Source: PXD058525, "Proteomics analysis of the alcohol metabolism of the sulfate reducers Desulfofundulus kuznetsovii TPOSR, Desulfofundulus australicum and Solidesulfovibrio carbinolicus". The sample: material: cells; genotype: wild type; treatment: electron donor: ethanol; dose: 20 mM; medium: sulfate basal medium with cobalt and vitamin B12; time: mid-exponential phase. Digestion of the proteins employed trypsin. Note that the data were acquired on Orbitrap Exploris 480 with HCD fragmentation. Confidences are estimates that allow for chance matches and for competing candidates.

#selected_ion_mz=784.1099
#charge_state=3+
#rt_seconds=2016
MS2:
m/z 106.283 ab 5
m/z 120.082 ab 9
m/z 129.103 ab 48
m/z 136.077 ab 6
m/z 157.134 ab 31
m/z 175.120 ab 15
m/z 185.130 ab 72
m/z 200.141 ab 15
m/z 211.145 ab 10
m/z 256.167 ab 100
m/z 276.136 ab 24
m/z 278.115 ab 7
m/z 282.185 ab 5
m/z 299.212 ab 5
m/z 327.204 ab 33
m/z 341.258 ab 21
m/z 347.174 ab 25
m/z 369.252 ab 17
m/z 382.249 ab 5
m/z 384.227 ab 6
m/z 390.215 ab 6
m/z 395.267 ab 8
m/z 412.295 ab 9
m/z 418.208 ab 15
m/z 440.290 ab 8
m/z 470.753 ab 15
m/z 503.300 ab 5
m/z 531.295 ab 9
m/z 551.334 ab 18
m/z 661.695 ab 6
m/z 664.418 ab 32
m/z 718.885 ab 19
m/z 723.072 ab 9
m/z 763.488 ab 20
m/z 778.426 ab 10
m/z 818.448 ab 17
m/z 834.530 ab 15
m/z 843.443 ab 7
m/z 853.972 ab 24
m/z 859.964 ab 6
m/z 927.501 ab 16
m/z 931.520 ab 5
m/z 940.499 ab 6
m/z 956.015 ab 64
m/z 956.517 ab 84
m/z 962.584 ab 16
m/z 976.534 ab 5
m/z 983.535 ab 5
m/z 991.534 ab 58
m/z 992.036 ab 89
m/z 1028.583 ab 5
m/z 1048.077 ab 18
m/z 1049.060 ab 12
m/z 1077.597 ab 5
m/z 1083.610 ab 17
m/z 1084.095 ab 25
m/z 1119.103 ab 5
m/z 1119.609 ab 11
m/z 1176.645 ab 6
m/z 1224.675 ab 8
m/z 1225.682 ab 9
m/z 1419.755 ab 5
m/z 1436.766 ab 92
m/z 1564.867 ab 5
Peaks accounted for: y(1) +R 175.12; y(4) +TFK 551.33; y(5) +L 664.42; y(6) +V 763.49; y(6)++ 382.25; y(7) +A 834.53; y(8) +Q 962.58; y(10) +FD 1224.68; y(12) +PD 1436.77; y(12)++ 718.89; y(13) +K 1564.87; y(14)++ +A 818.45; y(15)++ +A 853.97; y(16)++ +F 927.50; y(17)++ +G 956.02; y(18)++ +A 991.53; y(19)++ +L 1048.08; y(21)++ +AA 1119.10; b(2) +LA 185.13; b(3) +A 256.17; b(4) +L 369.25; b(5) +A 440.29; a(2) 157.13; a(4) 341.26; a(5) 412.30; prec-NH3+++ 778.43; int(AK) 200.14; int(AGF) 276.14; int(AALA) 327.20; int(AGFA) 347.17; immonium F 120.08; y(17)++ isotope 956.52; y(18)++ isotope 992.04; y(21)++ isotope 1119.61; y(10) isotope 1225.68
Best match: LAALAGFAAKPDFDQAVLTFKR
How sure: firm
Monoisotopic mass: 2349.2845 Da; Precursor error: +9.9 ppm; Share of listed intensity explained: 79%; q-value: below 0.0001; From protein: Glycine--tRNA ligase beta subunit (glyS, A0A4P6HJZ1)